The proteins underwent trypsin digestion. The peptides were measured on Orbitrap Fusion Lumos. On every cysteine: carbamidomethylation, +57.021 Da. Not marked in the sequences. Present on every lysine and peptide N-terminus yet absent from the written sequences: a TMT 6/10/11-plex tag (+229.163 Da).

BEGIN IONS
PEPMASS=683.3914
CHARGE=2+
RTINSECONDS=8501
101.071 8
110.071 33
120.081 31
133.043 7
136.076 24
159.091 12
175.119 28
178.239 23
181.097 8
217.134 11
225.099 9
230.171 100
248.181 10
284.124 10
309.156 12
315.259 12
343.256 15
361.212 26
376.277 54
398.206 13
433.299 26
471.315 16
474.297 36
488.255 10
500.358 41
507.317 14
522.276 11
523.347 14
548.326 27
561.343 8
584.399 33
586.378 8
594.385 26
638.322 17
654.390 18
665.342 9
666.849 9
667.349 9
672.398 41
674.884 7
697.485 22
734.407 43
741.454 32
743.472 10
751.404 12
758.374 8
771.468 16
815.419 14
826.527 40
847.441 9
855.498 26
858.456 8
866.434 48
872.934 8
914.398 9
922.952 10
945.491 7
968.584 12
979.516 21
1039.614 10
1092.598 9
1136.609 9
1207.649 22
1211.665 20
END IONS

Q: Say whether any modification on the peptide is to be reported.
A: No, none to report.

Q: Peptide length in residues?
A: A total of 9 residues.

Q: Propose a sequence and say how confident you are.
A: {"MNYLDILVR": "99%"}

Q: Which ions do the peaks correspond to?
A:
* 136.076 = immonium Y
* 175.119 = y1
* 230.171 = cleaved tag
* 361.212 = b1
* 500.358 = y4
* 638.322 = b3
* 674.884 = p-NH3^2
* 751.404 = b4
* 866.434 = b5
* 979.516 = b6
* 1092.598 = b7

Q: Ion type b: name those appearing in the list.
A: b1, b3, b4, b5, b6 and b7.

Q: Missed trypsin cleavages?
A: No, none.

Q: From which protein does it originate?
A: Integrin subunit alpha 6 (ITGA6, A0ABI7ZUC6), residues 1007 to 1015.